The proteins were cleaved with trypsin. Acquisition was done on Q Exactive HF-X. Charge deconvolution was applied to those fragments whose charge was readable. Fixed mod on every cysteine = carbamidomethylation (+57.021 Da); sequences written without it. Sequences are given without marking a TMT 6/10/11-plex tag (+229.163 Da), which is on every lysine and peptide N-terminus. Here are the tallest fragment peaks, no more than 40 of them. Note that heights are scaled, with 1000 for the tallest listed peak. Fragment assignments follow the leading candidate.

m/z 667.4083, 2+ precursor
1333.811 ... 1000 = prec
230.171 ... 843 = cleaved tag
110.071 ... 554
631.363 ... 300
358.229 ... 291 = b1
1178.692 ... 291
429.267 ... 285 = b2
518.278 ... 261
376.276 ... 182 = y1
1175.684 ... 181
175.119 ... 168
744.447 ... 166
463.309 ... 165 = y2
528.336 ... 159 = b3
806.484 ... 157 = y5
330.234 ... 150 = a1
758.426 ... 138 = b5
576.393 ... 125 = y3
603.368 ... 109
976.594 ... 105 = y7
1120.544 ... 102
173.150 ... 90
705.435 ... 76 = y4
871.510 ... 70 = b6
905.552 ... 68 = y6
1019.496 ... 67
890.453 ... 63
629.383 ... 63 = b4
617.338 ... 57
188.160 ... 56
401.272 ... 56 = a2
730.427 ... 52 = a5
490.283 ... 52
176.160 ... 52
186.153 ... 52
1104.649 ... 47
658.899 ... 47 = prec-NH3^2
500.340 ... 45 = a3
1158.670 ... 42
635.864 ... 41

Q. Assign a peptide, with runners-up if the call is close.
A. QAVTELSK [very high]

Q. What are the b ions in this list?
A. b1, b2, b3, b4, b5 and b6.

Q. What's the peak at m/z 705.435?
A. The peak at m/z 705.435 belongs to y4, i.e. the last 4 residues (ELSK), charge 1+.